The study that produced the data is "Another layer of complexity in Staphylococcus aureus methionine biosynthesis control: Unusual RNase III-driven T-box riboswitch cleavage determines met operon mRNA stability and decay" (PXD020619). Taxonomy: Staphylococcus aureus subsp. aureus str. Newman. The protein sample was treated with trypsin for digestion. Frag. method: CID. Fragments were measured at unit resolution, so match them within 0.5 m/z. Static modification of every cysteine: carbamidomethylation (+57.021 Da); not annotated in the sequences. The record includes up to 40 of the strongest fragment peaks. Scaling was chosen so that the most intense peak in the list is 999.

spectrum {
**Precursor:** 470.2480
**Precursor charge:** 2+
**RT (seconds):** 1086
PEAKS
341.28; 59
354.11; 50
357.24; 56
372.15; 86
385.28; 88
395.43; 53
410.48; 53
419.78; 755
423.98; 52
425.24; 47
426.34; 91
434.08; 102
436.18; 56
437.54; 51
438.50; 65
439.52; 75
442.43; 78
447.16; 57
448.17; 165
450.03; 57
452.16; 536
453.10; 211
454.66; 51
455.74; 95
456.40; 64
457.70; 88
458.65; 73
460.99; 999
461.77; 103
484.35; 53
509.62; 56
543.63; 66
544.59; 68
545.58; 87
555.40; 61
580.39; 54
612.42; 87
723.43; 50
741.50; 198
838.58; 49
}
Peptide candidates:
- TPEQVTEK[Label:13C(6)15N(2)] - 98%
Calculated mass: 938.4800 Da
Bonds covered: 5 of 7
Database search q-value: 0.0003
Taxon: Staphylococcus aureus
Observed mass: 938.481 Da
Ion assignments: 385.28 (y3), 484.35 (y4), 612.42 (y5), 741.50 (y6), 838.58 (y7), 419.78 (y7++), 456.40 (b4), 555.40 (b5), 723.43 (y6-H2O), 460.99 (prec-H2O++)